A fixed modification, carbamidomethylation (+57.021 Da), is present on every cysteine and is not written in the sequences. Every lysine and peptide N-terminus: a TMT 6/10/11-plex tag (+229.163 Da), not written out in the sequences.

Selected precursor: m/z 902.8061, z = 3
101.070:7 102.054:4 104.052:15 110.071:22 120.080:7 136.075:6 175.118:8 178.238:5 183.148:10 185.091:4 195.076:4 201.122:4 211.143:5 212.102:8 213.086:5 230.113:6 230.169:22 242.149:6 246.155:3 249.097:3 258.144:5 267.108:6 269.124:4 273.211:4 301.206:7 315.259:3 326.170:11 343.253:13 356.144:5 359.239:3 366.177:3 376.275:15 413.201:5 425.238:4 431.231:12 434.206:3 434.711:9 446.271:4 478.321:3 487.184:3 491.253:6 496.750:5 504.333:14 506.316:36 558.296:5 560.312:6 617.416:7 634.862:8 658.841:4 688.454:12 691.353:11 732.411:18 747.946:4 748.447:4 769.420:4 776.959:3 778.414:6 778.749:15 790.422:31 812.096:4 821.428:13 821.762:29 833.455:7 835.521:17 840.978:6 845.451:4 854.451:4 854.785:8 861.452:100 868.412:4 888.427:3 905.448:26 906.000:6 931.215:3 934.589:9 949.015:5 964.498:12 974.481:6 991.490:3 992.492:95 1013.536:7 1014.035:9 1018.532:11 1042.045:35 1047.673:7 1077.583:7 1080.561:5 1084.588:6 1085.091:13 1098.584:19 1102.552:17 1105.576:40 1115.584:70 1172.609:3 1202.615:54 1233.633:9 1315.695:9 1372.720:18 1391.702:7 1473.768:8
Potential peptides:
* IYPEEMIQTGISPIDVMNSIAR	99%
Precursor mass error: -0.2 ppm; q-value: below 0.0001; Protein match: Vacuolar proton pump subunit B (ATP6V1B1, A0ABI7XNK7); Residues: 158-179; Taxon: Felis catus; Stretches of unproven order: P3-E4
Fragment ions:
175.118  y1+ +R
246.155  y2+ +A
359.239  y3+ +I
446.271  y4+ +S
560.312  y5+ +N
691.353  y6+ +M
790.422  y7+ +V
905.448  y8+ +D
1018.532  y9+ +I
1115.584  y10+ +P
558.296  y10++
1202.615  y11+ +S
1315.695  y12+ +I
1372.720  y13+ +G
1473.768  y14+ +T
343.253  b1+ +I
506.316  b2+ +Y
732.411  b4+ +PE
861.452  b5+ +E
992.492  b6+ +M
1105.576  b7+ +I
1233.633  b8+ +Q
1391.702  b10+ +TG
888.427  y8-NH3+
974.481  b6-H2O+
315.259  a1+
478.321  a2+
833.455  a5+
964.498  a6+
1077.583  a7+
183.148  internal-PI-CO
185.091  internal-SP
201.122  internal-IS
211.143  internal-PI
212.102  internal-QT-H2O
230.113  internal-QT
242.149  internal-IQ
258.144  internal-GIS
326.170  internal-PID
356.144  internal-PEE
413.201  internal-SPID
425.238  internal-PIDV
487.184  internal-PEEM
101.070  imm(Q)
102.054  imm(E)
104.052  imm(M)
136.075  imm(Y)
230.169  whole tag

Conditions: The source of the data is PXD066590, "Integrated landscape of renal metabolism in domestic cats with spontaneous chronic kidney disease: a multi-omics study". This sample is of Felis catus origin. Sample details: material: kidney cortex. Digestion of the proteins employed trypsin. Recorded on Orbitrap Fusion Lumos.